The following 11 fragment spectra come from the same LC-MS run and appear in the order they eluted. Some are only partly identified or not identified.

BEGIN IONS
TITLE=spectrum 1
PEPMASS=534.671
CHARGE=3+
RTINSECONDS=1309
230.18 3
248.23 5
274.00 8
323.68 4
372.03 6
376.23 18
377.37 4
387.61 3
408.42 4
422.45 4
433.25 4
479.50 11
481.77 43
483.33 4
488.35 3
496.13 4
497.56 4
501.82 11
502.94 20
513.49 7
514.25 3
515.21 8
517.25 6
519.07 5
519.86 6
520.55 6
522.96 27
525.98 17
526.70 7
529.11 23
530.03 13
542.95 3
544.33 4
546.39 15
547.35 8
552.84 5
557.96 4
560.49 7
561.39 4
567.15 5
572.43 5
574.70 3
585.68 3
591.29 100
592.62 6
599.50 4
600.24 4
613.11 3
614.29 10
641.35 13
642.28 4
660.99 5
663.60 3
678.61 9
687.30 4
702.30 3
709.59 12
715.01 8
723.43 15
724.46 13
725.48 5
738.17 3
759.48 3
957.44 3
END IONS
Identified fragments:
y4: 488.35
y8^2: 479.50
b3: 544.33
b8^2: 557.96
b9^2: 614.29
Rank 1: (+229.16)-ARSTLSRLLSIR (25%); else (+229.16)-DTLLRIDLGK(+229.16) (10%)
The evidence is split between these peptides.
Neutral mass: 1600.991 Da

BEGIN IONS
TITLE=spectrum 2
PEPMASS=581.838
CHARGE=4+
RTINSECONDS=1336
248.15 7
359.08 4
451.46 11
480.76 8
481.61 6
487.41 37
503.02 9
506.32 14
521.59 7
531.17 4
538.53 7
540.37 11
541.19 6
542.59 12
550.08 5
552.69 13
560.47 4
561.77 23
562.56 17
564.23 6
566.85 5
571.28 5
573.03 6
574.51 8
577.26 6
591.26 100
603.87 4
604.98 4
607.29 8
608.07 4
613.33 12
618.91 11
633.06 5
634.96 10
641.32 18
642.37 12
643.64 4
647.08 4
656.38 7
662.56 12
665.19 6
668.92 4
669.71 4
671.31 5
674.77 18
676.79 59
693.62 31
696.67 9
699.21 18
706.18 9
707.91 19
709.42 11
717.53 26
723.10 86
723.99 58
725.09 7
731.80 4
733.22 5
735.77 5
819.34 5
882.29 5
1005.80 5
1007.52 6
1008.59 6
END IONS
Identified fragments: -
Rank 1: no confident match
Neutral mass: 2323.323 Da

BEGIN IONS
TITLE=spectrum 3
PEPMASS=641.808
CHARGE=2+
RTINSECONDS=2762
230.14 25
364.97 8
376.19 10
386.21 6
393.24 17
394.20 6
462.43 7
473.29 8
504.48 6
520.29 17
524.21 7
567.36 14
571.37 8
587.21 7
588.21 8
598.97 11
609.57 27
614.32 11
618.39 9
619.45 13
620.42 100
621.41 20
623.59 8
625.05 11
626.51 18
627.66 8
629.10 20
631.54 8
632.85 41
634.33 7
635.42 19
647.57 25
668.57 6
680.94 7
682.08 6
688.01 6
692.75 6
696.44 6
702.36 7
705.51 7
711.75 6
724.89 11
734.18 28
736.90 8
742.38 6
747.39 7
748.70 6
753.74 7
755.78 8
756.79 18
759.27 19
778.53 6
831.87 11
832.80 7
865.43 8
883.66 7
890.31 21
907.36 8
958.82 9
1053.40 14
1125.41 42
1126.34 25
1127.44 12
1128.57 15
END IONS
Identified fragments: -
Rank 1: no reliable match
Neutral mass: 1281.601 Da

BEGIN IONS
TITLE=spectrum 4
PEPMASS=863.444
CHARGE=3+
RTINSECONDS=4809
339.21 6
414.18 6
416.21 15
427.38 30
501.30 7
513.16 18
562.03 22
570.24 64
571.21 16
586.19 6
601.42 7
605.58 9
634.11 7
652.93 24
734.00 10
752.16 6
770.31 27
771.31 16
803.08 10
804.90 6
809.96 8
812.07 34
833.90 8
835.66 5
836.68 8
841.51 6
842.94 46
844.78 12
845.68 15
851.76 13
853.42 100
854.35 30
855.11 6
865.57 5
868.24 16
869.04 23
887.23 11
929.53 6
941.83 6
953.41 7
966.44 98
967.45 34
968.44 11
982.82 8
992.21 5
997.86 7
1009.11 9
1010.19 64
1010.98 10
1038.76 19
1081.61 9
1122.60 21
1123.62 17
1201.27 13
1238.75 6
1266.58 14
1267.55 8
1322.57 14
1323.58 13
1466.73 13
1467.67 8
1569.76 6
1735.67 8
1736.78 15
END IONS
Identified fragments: -
Rank 1: no confident match
Neutral mass: 2587.310 Da

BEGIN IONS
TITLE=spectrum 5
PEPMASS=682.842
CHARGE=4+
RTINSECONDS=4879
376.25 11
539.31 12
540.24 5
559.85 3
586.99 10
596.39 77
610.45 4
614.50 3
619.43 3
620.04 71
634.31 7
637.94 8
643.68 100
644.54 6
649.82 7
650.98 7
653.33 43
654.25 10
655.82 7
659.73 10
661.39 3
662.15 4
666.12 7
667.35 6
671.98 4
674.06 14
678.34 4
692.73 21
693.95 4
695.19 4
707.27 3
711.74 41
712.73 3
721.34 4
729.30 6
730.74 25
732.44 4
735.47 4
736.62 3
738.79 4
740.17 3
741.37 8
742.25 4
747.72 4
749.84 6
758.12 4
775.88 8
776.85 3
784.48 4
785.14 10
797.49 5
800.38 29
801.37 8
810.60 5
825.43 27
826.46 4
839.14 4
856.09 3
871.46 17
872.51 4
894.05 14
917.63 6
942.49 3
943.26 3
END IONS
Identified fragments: -
Rank 1: unassigned
Neutral mass: 2727.339 Da

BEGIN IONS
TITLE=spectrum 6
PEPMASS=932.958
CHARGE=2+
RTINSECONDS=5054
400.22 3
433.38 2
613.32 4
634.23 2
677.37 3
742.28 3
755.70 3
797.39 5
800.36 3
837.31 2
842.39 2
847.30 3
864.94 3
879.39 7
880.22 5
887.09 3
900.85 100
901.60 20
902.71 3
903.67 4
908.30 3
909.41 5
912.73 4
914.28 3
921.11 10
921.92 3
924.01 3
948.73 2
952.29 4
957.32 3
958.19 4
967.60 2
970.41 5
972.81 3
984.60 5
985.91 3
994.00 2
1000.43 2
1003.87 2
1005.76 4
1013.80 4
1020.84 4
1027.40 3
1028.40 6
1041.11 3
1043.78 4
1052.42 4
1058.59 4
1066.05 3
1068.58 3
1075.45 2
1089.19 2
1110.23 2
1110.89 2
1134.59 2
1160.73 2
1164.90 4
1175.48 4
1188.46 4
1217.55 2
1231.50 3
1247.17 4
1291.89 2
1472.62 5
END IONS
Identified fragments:
y2: 433.38
y4: 677.37
y5: 837.31
y6: 908.30
y8: 1231.50
b2: 400.22
b4: 634.23
b5: 797.39
b6: 957.32
b7: 1028.40
b8: 1188.46
Rank 1: (+229.16)-VASFYC(+57.02)AC(+57.02)PM(+15.99)GK(+229.16) (90%)
Monoisotopic mass: 1863.9087 Da
Neutral mass: 1863.901 Da

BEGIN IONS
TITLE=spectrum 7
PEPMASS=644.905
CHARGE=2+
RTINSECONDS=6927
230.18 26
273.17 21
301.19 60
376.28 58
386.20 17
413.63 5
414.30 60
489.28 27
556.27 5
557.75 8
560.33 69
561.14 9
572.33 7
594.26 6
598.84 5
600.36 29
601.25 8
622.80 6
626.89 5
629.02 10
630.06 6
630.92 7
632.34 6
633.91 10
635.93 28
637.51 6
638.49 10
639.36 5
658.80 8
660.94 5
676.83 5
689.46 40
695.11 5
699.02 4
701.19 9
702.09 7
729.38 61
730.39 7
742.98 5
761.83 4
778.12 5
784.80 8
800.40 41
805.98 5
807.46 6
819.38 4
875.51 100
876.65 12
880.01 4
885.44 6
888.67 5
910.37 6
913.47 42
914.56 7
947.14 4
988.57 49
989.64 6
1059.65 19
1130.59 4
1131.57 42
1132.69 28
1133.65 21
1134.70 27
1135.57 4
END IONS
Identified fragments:
y1: 376.28
y2: 489.28
y6: 875.51
y7: 988.57
b1: 301.19
b2: 414.30
b6: 800.40
b7: 913.47
b4-H2O: 638.49
a1: 273.17
a2: 386.20
p-H2O^2: 635.93
y6 M+1: 876.65
b7 M+1: 914.56
y7 M+1: 989.64
Rank 1: (+229.16)-ALNQGSLK(+229.16) (65%)
Neutral mass: 1287.795 Da

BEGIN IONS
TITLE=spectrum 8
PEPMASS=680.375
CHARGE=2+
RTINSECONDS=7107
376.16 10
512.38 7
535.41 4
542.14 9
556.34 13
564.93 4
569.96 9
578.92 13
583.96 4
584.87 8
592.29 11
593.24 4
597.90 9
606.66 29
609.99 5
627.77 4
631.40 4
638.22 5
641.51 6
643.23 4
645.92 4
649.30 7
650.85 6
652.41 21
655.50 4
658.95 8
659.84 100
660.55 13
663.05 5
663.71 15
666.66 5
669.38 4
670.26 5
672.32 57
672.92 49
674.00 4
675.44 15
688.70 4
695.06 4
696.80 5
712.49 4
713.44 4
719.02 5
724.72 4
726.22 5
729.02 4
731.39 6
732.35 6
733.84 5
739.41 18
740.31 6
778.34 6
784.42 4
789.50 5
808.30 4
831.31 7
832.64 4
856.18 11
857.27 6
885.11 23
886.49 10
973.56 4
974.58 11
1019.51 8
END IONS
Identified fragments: -
Rank 1: none found
Neutral mass: 1358.735 Da

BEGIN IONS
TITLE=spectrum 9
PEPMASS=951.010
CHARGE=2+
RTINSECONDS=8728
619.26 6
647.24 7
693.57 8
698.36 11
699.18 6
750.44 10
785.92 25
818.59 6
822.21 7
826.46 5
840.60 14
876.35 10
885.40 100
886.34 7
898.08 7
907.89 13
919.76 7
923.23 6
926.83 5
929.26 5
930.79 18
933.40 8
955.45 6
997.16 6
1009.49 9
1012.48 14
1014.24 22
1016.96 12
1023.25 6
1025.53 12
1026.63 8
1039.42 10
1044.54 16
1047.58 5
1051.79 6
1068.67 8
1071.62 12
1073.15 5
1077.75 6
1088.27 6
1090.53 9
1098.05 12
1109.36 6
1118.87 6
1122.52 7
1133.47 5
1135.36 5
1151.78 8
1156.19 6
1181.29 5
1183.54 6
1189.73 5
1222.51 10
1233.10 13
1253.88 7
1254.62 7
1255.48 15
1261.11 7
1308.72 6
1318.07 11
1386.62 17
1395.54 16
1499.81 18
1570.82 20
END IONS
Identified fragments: -
Rank 1: no peptide assigned
Neutral mass: 1900.005 Da

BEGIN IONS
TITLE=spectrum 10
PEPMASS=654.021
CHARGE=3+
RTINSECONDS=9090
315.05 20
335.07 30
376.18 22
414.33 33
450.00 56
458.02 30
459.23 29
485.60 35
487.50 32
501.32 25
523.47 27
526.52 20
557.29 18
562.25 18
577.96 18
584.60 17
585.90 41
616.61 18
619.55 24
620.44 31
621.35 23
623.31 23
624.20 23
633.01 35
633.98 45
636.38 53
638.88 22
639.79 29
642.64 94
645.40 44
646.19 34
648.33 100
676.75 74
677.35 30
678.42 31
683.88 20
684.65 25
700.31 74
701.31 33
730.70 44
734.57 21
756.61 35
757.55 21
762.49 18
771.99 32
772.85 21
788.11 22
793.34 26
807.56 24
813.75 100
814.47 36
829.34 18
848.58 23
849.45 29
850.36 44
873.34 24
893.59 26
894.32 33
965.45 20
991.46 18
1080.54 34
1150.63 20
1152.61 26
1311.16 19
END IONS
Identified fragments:
y2: 335.07
y4: 562.25
y5: 677.35
y8: 991.46
b5: 756.61
b8^2: 485.60
b10^2: 585.90
b11^2: 642.64
b12^2: 700.31
b14^2: 813.75
b15^2: 893.59
y15-H2O^2: 807.56
p-H2O^3: 648.33
b5 M+1: 757.55
Rank 1: (+229.16)-VNTLVAAANSLDNLC(+57.02)R (90%)
Monoisotopic mass: 1959.0410 Da
Neutral mass: 1959.041 Da

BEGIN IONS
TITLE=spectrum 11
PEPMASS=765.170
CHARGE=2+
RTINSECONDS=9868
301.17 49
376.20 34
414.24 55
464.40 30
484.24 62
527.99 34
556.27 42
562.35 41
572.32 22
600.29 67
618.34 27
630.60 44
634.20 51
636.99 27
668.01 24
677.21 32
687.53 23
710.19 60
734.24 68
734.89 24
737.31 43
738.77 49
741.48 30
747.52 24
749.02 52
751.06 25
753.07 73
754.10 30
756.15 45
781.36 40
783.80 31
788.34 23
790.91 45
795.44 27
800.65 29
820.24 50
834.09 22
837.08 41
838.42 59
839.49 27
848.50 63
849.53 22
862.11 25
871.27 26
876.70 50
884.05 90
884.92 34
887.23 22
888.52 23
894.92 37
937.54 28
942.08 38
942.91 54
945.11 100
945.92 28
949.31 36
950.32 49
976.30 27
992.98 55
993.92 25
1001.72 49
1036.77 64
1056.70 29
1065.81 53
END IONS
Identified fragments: -
Rank 1: no reliable match
Neutral mass: 1528.325 Da

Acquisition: The sample was sourced from Homo sapiens. Digestion protease: trypsin. The measurements used Orbitrap Fusion as the mass spectrometer and CID for fragmentation. Fragment m/z values are accurate only to about 0.5.